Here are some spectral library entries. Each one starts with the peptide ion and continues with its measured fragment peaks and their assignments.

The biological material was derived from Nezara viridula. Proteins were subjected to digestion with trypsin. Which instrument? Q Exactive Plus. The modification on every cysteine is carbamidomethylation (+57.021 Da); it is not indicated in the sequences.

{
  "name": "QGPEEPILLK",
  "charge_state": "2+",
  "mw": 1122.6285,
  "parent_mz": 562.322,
  "peak_list": [[84.045, 193, "imm. E-H2O"], [84.081, 339, "imm. K-NH3"], [86.097, 912, "imm. L/I"], [87.056, 42], [101.071, 202, "a1+"], [104.053, 45], [110.071, 256], [120.081, 142], [129.066, 77], [129.102, 492, "y1-H2O+"], [130.086, 234, "y1-NH3+"], [136.076, 300], [147.113, 683, "y1+"], [155.081, 85, "int(GP)"], [157.097, 41], [158.092, 95, "a2+"], [159.112, 104], [168.076, 231, "b2-H2O+"], [169.060, 87, "b2-NH3+"], [175.119, 73], [183.149, 134, "int(PI-CO)"], [185.092, 108], [186.087, 135, "b2+"], [187.107, 183], [199.107, 82, "int(PE-CO)"], [211.144, 139, "int(PI)"], [213.087, 46], [227.102, 468, "int(PE)"], [260.197, 417, "y2+"], [266.113, 214, "b3-NH3+"], [272.069, 44], [276.166, 132], [324.228, 213, "int(PIL)"], [338.134, 204, "int(PEE-H2O)"], [356.145, 299, "int(PEE)"], [373.280, 295, "y3+"], [395.155, 303, "b4-NH3+"], [437.313, 40, "int(PILL)"], [451.771, 73], [460.775, 229, "y8-H2O++"], [469.781, 553, "y8++"], [494.946, 93], [505.234, 150], [506.185, 45], [523.216, 186, "b5-H2O+"], [524.198, 142, "b5-NH3+"], [535.285, 87], [546.279, 76], [553.316, 999, "prec-H2O++"], [583.417, 982, "y5+"], [608.277, 118], [694.444, 94, "y6-H2O+"], [695.374, 87], [712.460, 197, "y6+"], [733.350, 251, "b7-H2O+"], [794.382, 72], [823.487, 95, "y7-H2O+"], [841.505, 142, "y7+"], [846.434, 335, "b8-H2O+"], [912.403, 74], [938.559, 252, "y8+"], [939.539, 129], [959.513, 95, "b9-H2O+"], [995.571, 115, "y9+"]]
}
Match probability: 99%